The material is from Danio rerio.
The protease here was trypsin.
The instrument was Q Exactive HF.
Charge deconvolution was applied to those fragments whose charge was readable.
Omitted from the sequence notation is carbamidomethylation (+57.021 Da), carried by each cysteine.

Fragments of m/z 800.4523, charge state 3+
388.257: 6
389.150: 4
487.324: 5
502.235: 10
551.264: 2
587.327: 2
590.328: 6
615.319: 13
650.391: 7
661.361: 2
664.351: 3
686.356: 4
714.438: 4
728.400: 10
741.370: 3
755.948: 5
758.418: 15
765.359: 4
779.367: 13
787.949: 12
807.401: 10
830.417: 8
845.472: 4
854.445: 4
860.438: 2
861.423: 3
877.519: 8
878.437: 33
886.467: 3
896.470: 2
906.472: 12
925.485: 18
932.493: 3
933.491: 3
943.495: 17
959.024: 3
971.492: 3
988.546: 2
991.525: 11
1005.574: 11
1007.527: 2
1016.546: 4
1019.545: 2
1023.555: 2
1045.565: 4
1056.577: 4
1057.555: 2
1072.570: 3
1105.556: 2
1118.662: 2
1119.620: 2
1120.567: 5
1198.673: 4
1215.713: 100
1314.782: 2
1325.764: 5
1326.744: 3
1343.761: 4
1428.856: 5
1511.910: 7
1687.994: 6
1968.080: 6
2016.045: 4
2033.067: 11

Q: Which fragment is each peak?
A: y3 at 388.257, y4 at 487.324, y5 at 650.391, y7 at 877.519, y8 at 1005.574, y9 at 1118.662, y10 at 1215.713, y11 at 1343.761, b4 at 502.235, b5 at 615.319, b6 at 728.400, b8 at 886.467, b9 at 943.495, b10 at 1056.577, y8-NH3 at 988.546, y10-NH3 at 1198.673, y11-NH3 at 1326.744, b9-H2O at 925.485, a5 at 587.327, int(ICD) at 389.150

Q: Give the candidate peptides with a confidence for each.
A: IICDIIASGIQPLQNLYVLQK (prob. 0.99)